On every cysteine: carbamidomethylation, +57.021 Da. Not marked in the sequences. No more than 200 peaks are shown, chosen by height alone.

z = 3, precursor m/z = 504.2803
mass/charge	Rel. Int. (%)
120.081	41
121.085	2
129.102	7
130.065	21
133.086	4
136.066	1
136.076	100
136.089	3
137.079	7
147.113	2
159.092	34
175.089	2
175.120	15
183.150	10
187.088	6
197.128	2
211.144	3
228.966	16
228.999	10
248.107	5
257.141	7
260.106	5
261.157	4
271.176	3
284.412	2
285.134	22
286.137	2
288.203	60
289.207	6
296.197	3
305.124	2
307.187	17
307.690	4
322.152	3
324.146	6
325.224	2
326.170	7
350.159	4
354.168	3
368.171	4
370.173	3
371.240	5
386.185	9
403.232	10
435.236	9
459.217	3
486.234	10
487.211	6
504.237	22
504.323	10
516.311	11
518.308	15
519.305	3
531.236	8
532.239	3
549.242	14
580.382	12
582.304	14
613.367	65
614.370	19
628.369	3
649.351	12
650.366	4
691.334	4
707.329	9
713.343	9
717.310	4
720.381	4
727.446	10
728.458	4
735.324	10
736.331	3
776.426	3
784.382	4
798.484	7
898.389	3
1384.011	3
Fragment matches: 175.120 -> y1+ +R, 322.152 -> y2+ +M[+15.9949], 435.236 -> y3+ +L, 582.304 -> y4+ +F, 713.343 -> y5+ +M, 784.382 -> y6+ +A, 325.224 -> b3+ +KPV, 580.382 -> b6+ +VVG, 727.446 -> b7+ +F, 798.484 -> b8+ +A, 305.124 -> y2-NH3+, 371.240 -> y3-CH4SO+, 518.308 -> y4-CH4SO+, 649.351 -> y5-CH4SO+, 720.381 -> y6-CH4SO+, 120.081 -> imm F, 121.085 -> imm F isotope
Sequences that fit:
  KPVVVGFAMFLM[+15.9949]R 99%
Modifications: oxidation on M12; Monoisotopic mass: 1509.8200 Da; Share of listed intensity explained: 21%; Bond coverage: 8 of 12; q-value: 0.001
Further peaks fit a co-eluting peptide: HFTYWYPLDLR, charge 3, m/z 504.25; its peaks: 285.134 -> b2+, 288.203 -> y2+, 516.311 -> y4+, 549.242 -> b4+, 613.367 -> y5+, 735.324 -> b5+, 776.426 -> y6+, 898.389 -> b6+

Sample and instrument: Sample conditions: organism: Metallosphaera javensis and Candidatus Micrarchaeota ARM-1; material: whole cells; treatment: co-culture with symbiont ARM-1. Proteolysis: trypsin. Instrument: Orbitrap Exploris 480; fragmentation: HCD.